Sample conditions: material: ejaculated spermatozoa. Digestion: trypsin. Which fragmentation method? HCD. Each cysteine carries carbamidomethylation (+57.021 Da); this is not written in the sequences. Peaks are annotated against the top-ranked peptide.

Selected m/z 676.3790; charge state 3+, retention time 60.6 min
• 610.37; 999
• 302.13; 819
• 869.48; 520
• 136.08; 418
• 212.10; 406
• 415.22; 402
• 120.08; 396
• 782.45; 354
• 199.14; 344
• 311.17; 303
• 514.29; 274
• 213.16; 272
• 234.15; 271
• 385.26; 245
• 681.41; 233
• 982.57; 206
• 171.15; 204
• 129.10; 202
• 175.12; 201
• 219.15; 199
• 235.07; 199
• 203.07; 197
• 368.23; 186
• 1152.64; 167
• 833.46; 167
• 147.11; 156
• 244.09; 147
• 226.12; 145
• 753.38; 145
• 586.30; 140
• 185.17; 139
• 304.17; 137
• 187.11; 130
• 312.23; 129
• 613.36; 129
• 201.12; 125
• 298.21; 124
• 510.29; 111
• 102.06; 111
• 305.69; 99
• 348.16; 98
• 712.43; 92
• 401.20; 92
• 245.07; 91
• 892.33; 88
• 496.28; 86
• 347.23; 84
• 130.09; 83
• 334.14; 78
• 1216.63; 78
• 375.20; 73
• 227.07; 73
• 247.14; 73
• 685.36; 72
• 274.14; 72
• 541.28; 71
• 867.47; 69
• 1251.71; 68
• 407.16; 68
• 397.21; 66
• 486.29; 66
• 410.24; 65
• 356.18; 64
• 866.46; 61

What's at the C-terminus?
Arginine [R].

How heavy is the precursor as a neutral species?
Neutral mass: 2026.115 Da; formula: (m/z − 1.00728) × 3.

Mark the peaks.
175.12 (y1+ +R); 385.26 (y3+ +PI); 610.37 (y5+ +PQ); 305.69 (y5++); 681.41 (y6+ +A); 782.45 (y7+ +T); 869.48 (y8+ +S); 982.57 (y9+ +L); 1216.63 (y11+ +SM[Oxidation]); 203.07 (b2+ +SD); 302.13 (b3+ +V); 415.22 (b4+ +L); 514.29 (b5+ +V); 613.36 (b6+ +V); 712.43 (b7+ +V); 368.23 (y3-NH3+); 1152.64 (y11-CH4SO+); 1251.71 (y12-CH4SO+); 397.21 (b4-H2O+); 496.28 (b5-H2O+); 274.14 (a3+); 486.29 (a5+); 171.15 (VV-CO internal); 185.17 (VL-CO internal); 187.11 (VS internal); 199.14 (VV internal); 201.12 (LS internal); 213.16 (VL internal); 226.12 (PQ internal); 235.07 (SM[Oxidation] internal); 298.21 (VVV internal); 312.23 (VLV internal); 334.14 (VSM[Oxidation] internal); 348.16 (SM[Oxidation]L internal)

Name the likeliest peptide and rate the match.
- SDVLVVVVSM[Oxidation]LSTAPQPIR - secure, 99%

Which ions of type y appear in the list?
y1, y3, y5, y6, y7, y8, y9 and y11.

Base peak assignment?
Assignment for m/z 610.37: y5+, i.e. the last 5 residues (PQPIR), charge 1+.